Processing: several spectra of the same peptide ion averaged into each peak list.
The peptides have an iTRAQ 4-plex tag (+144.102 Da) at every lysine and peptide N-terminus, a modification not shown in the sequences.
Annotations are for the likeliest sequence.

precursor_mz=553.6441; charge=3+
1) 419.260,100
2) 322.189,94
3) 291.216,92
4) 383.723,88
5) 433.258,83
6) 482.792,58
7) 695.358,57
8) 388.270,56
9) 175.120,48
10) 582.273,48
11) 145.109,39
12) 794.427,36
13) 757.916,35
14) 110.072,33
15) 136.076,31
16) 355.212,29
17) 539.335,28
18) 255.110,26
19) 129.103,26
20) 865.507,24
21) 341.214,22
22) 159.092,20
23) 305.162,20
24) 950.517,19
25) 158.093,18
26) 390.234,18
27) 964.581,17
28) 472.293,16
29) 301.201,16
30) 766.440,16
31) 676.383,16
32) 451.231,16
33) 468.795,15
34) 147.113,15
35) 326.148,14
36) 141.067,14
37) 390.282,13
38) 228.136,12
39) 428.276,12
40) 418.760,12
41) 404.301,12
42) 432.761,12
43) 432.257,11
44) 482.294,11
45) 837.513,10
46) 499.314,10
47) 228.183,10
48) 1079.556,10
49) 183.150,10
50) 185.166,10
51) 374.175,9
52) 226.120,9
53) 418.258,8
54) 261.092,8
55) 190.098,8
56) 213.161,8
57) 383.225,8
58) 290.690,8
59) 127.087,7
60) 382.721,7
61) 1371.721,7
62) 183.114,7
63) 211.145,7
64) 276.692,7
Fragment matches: 175.120 y1, 322.189 y2, 451.231 y3, 226.120 y3++, 582.273 y4, 695.358 y5, 794.427 y6, 950.517 y8, 1079.556 y9, 676.383 y10++, 290.690 b2++, 355.212 b3++, 766.440 b4, 383.723 b4++, 865.507 b5, 433.258 b5++, 964.581 b6, 482.792 b6++, 539.335 b7++, 158.093 y1-NH3, 305.162 y2-NH3, 837.513 a5, 185.166 VL-CO internal, 213.161 VL internal, 261.092 ME internal, 374.175 LME internal, 136.076 immonium Y, 145.109 whole tag
First choice: YKEGVVLMEFR
Confidence: almost certain, 99%
Calculated mass: 1657.9105 Da | Organism: Plasmodium falciparum

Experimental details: Source species: Plasmodium falciparum. Fragmentation method: HCD.